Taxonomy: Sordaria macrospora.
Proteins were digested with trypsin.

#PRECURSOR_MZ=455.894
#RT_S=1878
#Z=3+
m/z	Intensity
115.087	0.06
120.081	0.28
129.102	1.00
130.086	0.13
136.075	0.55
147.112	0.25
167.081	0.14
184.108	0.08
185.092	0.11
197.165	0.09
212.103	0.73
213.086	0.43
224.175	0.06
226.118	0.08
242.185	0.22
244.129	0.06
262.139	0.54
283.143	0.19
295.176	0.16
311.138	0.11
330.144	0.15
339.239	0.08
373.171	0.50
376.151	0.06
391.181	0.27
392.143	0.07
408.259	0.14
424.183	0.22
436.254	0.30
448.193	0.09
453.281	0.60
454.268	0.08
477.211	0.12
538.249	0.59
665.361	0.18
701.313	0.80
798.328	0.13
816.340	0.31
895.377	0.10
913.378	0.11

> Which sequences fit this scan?
KIPNPDYFEDK, secure

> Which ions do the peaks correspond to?
147.112 = y1, 262.139 = y2, 391.181 = y3, 538.249 = y4, 701.313 = y5, 816.340 = y6, 242.185 = b2, 339.239 = b3, 453.281 = b4, 665.361 = b6, 129.102 = y1-H2O, 130.086 = y1-NH3, 244.129 = y2-H2O, 373.171 = y3-H2O, 798.328 = y6-H2O, 895.377 = y7-H2O, 448.193 = y7-H2O 2+, 224.175 = b2-H2O, 436.254 = b4-NH3, 184.108 = int(PN-CO), 185.092 = int(PD-CO), 212.103 = int(PN), 213.086 = int(PD), 283.143 = int(YF-CO), 311.138 = int(YF), 376.151 = int(PDY), 392.143 = int(FED), 424.183 = int(PNPD), 120.081 = imm F, 136.075 = imm Y